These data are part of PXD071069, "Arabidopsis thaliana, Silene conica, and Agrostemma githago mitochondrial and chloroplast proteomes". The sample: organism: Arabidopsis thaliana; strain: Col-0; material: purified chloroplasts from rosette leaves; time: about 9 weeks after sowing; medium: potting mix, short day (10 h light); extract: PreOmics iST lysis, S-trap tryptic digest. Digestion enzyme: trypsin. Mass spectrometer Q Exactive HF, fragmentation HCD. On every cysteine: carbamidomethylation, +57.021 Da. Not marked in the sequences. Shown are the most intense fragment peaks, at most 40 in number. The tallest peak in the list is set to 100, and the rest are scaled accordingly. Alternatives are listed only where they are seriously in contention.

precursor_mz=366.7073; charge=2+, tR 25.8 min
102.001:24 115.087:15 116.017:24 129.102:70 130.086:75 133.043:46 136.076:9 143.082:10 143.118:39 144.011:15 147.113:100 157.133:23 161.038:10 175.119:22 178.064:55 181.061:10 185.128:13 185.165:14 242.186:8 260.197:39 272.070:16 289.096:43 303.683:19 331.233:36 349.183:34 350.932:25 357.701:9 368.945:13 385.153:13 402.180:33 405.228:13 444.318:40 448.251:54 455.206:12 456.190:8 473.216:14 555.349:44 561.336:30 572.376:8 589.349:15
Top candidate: VNGMALK
Assignment confidence: about even
Close rivals: NGGMLLK [less likely]
Observed mass: 731.400 Da
Peak assignments (best match):
| m/z | ion |
|---|---|
| 129.10 | y1-18 |
| 130.09 | y1-17 |
| 147.11 | y1 |
| 242.19 | y2-18 |
| 260.20 | y2 |
| 331.23 | y3 |
| 357.70 | parent-18(2+) |
| 385.15 | b4-17 |
| 402.18 | b4 |
| 455.21 | b5-18 |
| 456.19 | b5-17 |
| 473.22 | b5 |